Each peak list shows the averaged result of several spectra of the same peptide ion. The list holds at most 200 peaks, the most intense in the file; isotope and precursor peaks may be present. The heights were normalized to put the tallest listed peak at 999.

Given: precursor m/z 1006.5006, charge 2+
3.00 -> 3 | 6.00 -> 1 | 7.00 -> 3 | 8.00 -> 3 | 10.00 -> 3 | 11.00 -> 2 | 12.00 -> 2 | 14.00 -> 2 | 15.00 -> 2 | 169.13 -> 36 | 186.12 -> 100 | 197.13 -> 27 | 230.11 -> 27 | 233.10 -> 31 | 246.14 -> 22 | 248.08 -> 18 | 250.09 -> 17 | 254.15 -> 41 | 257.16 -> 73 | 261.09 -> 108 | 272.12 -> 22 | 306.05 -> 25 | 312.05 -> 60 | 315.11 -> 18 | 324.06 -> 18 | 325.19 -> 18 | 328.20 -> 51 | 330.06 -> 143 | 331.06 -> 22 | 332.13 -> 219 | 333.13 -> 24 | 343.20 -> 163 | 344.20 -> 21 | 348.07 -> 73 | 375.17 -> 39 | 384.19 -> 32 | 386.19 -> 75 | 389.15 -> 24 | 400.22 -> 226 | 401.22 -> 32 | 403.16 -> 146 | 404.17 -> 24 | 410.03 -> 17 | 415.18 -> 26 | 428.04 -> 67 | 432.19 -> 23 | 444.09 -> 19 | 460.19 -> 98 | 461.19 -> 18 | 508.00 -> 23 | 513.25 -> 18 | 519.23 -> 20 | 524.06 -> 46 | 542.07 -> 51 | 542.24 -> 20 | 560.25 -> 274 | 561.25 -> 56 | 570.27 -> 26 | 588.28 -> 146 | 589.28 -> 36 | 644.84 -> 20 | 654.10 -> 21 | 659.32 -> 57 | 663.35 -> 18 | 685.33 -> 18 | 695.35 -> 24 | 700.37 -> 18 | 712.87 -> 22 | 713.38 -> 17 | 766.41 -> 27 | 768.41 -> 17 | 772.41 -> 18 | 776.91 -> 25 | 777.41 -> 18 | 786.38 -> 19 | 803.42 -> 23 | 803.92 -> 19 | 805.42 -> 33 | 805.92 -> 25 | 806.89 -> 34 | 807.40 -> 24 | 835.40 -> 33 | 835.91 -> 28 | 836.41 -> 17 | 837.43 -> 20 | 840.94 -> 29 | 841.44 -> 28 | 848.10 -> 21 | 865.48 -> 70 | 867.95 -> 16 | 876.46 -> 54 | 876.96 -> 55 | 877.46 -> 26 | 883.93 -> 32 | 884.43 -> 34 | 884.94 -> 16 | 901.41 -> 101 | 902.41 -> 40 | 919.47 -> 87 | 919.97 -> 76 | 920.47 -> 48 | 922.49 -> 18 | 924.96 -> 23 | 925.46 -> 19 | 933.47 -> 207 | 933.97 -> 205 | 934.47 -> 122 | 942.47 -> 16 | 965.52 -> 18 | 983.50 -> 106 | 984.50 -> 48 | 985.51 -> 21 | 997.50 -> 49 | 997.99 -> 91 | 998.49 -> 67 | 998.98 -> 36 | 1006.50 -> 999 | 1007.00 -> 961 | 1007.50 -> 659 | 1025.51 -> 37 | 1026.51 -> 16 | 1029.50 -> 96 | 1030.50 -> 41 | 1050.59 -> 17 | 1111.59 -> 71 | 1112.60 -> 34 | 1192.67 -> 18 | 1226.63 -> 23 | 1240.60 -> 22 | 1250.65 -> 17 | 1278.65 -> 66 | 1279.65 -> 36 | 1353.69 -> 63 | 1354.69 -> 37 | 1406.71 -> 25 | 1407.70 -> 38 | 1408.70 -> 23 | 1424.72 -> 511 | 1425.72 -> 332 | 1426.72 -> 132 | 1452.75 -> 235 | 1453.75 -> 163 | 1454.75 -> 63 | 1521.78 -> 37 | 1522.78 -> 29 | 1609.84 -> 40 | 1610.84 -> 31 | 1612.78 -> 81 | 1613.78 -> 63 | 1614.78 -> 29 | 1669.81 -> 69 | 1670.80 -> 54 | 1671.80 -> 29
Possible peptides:
#1 MEAAGKPTDKPNLVC(+57.02)GPVQ | high
Elemental formula: C85H142N24O28S2 | Calculated mass: 2010.9867 Da | Explained intensity: 84% | Backbone bonds with an ion: 16 of 18 | Order not shown by the fragments: M1-E2, P11-N12
Peaks accounted for: {"246.14": "y2", "343.20": "y3", "400.22": "y4", "560.25": "y5", "659.32": "y6", "772.41": "y7", "983.50": "y9", "1111.59": "y10", "1226.63": "y11", "1424.72": "y13", "776.91": "y14 2+", "1609.84": "y15", "805.42": "y15 2+", "840.94": "y16 2+", "876.46": "y17 2+", "261.09": "b2", "332.13": "b3", "403.16": "b4", "460.19": "b5", "588.28": "b6", "685.33": "b7", "786.38": "b8", "901.41": "b9", "1029.50": "b10", "1240.60": "b12", "1353.69": "b13", "1452.75": "b14", "1612.78": "b15", "806.89": "b15 2+", "1669.81": "b16", "835.40": "b16 2+", "883.93": "b17 2+", "933.47": "b18 2+", "325.19": "y3-H2O", "1406.71": "y13-H2O", "1407.70": "y13-NH3", "867.95": "y17-NH3 2+", "570.27": "b6-H2O", "924.96": "b18-NH3 2+", "233.10": "a2", "375.17": "a4", "432.19": "a5", "997.50": "parent-H2O 2+", "997.99": "parent-NH3 2+", "1006.50": "parent 2+", "169.13": "PV-CO internal", "186.12": "GK internal", "197.13": "PV internal", "254.15": "GPV internal", "257.16": "AGK internal", "272.12": "EAA internal", "315.11": "C(+57.02)GP internal", "328.20": "AAGK internal", "333.13": "b3 isotope", "344.20": "y3 isotope", "401.22": "y4 isotope", "404.17": "b4 isotope", "461.19": "b5 isotope", "561.25": "y5 isotope", "589.28": "b6 isotope", "777.41": "y14 2+ isotope", "805.92": "y15 2+ isotope", "807.40": "b15 2+ isotope", "835.91": "b16 2+ isotope", "836.41": "b16 2+ 2nd isotope", "841.44": "y16 2+ isotope", "876.96": "y17 2+ isotope", "877.46": "y17 2+ 2nd isotope", "884.43": "b17 2+ isotope", "884.94": "b17 2+ 2nd isotope", "902.41": "b9 isotope", "925.46": "b18-NH3 2+ isotope", "933.97": "b18 2+ isotope", "934.47": "b18 2+ 2nd isotope", "984.50": "y9 isotope", "985.51": "y9 2nd isotope", "998.49": "parent-NH3 2+ isotope", "998.98": "parent-NH3 2+ 2nd isotope", "1007.00": "parent 2+ isotope", "1007.50": "parent 2+ 2nd isotope", "1030.50": "b10 isotope", "1112.60": "y10 isotope", "1354.69": "b13 isotope", "1408.70": "y13-NH3 isotope", "1425.72": "y13 isotope", "1426.72": "y13 2nd isotope", "1453.75": "b14 isotope", "1454.75": "b14 2nd isotope", "1610.84": "y15 isotope", "1613.78": "b15 isotope", "1614.78": "b15 2nd isotope", "1670.80": "b16 isotope", "1671.80": "b16 2nd isotope"}

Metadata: The sample was obtained from Escherichia coli. The data were collected using HCD fragmentation.